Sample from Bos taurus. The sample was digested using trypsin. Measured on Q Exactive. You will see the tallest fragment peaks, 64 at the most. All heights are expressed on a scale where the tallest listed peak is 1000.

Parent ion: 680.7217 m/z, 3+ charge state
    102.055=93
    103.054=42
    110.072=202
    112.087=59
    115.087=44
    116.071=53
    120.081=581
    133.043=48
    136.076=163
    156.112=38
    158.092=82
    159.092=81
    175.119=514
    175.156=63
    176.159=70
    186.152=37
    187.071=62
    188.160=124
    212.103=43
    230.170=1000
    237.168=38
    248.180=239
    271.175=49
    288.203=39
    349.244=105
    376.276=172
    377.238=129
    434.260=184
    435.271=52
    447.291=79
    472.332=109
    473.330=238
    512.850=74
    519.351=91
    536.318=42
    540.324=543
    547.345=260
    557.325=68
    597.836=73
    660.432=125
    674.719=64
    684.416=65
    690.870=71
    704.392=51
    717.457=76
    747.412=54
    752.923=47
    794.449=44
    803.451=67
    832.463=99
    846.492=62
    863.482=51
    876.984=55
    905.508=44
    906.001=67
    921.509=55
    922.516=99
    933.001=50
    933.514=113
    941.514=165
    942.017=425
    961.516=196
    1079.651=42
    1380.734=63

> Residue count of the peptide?
14 amino acid residues.

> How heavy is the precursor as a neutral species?
2039.143 Da, i.e. (m/z − 1.00728) × 3.

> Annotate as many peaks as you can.
mz,ion
175.119,y1 +R
288.203,y2 +L
435.271,y3 +F
536.318,y4 +T
447.291,y5++ +K(+229.16)
1079.651,y7 +GE
540.324,y7++
597.836,y8++ +D
1380.734,y10 +GE
690.870,y10++
747.412,y11++ +L
832.463,y13++ +GL
377.238,b1 +(+229.16)-F
434.260,b2 +G
547.345,b3 +L
660.432,b4 +L
717.457,b5 +G
846.492,b6 +E
961.516,b7 +D
752.923,b10++ +GEK(+229.16)
803.451,b11++ +T
876.984,b12++ +F
158.092,y1-NH3
271.175,y2-NH3
794.449,b11-H2O++
349.244,a1
519.351,a3
674.719,precursor-H2O+++
187.071,internal-GE
102.055,imm. E
112.087,imm. R-NH3
120.081,imm. F
230.170,intact tag

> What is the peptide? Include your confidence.
(+229.16)-FGLLGEDGEK(+229.16)TFLR
Confidence: firm

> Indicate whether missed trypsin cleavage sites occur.
1 skipped, after K10.

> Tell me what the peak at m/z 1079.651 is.
The peak at m/z 1079.651 is assigned to y7, which represents the last 7 residues (GEKTFLR), charge 1+.

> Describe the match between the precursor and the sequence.
Expected m/z 680.7225; deviation -1.2 ppm.

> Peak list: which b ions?
b1, b2, b3, b4, b5, b6, b7, b10, b11 and b12.